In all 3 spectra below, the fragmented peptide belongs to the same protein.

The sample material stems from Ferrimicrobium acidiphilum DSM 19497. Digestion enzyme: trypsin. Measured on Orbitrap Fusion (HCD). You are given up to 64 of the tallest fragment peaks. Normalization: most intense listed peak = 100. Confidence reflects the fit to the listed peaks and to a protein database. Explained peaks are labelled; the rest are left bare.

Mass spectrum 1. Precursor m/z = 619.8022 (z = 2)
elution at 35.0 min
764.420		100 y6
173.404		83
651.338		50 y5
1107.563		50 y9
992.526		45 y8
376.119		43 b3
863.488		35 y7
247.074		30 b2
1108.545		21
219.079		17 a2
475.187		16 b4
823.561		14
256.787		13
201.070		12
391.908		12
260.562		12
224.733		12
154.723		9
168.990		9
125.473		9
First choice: MDEVIFEEVK [0.99]

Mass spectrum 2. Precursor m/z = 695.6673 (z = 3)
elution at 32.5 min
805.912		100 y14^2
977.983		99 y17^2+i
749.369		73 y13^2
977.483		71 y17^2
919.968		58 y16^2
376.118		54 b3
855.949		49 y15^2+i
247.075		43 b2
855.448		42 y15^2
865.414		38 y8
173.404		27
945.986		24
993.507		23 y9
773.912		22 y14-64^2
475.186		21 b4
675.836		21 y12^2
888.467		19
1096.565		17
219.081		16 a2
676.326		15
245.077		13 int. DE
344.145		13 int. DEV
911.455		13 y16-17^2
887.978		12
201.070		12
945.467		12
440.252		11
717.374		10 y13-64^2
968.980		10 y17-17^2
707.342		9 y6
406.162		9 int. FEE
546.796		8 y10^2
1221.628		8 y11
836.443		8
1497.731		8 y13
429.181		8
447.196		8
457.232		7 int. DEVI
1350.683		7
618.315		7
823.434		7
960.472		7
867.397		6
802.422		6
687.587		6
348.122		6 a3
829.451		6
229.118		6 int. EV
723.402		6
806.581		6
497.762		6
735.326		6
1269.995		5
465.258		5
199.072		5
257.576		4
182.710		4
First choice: MDEVIFEEVKGTGNM(ox)ELK [0.99]

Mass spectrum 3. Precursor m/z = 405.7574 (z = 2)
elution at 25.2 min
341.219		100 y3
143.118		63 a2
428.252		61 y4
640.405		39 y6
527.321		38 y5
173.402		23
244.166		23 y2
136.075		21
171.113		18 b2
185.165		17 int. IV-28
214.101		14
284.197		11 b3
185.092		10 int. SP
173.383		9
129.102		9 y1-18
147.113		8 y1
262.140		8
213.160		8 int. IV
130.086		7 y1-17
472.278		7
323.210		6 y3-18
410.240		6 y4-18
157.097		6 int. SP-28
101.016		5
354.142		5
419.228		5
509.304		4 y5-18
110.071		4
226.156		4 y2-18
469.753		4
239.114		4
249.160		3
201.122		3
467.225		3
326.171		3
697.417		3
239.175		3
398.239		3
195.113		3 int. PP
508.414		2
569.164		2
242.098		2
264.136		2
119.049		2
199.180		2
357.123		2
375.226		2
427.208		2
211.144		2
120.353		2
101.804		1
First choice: GLIVSPPK [0.99]

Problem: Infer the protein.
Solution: Transcription termination factor Rho (rho, A0A0D8FWA6).

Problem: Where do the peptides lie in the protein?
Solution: GLIVSPPK (344-351), MDEVIFEEVK (497-506), MDEVIFEEVKGTGNMELK (497-514).

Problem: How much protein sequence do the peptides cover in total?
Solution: 26/596 residues (4%).